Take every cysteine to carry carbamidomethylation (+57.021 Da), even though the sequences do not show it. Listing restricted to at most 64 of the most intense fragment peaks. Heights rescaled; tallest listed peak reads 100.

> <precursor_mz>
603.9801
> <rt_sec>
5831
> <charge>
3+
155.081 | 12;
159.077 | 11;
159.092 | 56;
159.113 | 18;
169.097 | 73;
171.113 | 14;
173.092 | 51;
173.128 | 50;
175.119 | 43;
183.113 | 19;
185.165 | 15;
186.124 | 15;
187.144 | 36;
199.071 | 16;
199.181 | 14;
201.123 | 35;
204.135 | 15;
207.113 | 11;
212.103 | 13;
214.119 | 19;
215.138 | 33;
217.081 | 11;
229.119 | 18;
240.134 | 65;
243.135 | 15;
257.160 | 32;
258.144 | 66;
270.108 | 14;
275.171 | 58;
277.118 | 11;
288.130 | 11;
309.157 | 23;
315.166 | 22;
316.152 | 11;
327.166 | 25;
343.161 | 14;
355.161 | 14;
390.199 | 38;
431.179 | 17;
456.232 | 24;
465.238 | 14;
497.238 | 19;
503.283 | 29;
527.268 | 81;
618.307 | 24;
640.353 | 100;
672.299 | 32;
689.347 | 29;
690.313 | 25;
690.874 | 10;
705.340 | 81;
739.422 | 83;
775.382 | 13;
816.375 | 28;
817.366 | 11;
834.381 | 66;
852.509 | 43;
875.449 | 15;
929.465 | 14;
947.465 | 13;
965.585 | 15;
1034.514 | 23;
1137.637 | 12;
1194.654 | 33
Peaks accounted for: {"175.12": "y(1) +R", "527.27": "y(5)", "640.35": "y(6) +I", "739.42": "y(7) +V", "852.51": "y(8) +L", "965.59": "y(9) +L", "1137.64": "y(11) +GD", "1194.65": "y(12) +G", "690.87": "y(13)²⁺ +W", "214.12": "b(3) +AAA", "186.12": "a(3)", "343.16": "int GGDL", "159.09": "imm. W"}
Leading candidate: AAASEWGGDLLVIGTHGR (almost certain, 99%)
Modified residues: none
Molecular formula: C79H124N24O25
Theoretical neutral mass: 1808.9169 Da
Explained intensity: 28%
Bonds covered: 10 of 17
Species: Cupriavidus metallidurans
Order taken from the database: S4-E5, G8-D9, G14-G17

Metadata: The biological material was derived from Cupriavidus metallidurans CH34. The sample: medium: Tris-buffered mineral salt medium with sodium gluconate. Proteins were digested with trypsin. Mass spectrometer Orbitrap Exploris 480, fragmentation HCD.